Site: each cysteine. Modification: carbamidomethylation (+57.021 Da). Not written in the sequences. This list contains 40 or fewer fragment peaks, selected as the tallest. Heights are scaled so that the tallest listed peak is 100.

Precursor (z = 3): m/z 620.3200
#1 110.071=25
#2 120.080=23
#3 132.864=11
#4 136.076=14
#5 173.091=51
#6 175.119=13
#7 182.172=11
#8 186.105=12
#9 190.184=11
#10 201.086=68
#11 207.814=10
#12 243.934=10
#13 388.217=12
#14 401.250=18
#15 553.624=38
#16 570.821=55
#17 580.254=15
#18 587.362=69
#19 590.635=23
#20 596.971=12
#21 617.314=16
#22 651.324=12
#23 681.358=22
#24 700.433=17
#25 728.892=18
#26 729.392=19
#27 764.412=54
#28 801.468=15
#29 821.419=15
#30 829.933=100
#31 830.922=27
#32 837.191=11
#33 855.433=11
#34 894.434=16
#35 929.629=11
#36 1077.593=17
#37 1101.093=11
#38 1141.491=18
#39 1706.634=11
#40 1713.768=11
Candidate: AEMAEHLFETLGINKR
Confidence: firm, 99%
Formula: C81H131N23O25S
Theoretical neutral mass: 1857.9407 Da
Mass error: -1.4 ppm
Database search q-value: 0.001
Order not shown by the fragments: A1-E2, E5-L7, F8-E9, G12-K15
What each peak is:
y1	175.119
y5	587.362
y6	700.433
y7 2+	401.250
y9	1077.593
y12 2+	728.892
y13 2+	764.412
y14 2+	829.933
y14 3+	553.624
b2	201.086
b10 2+	580.254
y14-NH3 2+	821.419
b10-H2O	1141.491
a2	173.091
immonium H	110.071
immonium F	120.080
y12 2+ isotope	729.392

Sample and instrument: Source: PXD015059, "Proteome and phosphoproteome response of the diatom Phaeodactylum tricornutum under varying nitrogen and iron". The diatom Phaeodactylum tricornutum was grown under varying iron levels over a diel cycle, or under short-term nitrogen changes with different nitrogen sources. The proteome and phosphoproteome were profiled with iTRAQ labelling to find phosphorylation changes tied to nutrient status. Conditions of this sample: organism: Phaeodactylum tricornutum; material: cells. The peptides come from proteins digested with trypsin. Instrument = LTQ Orbitrap Velos.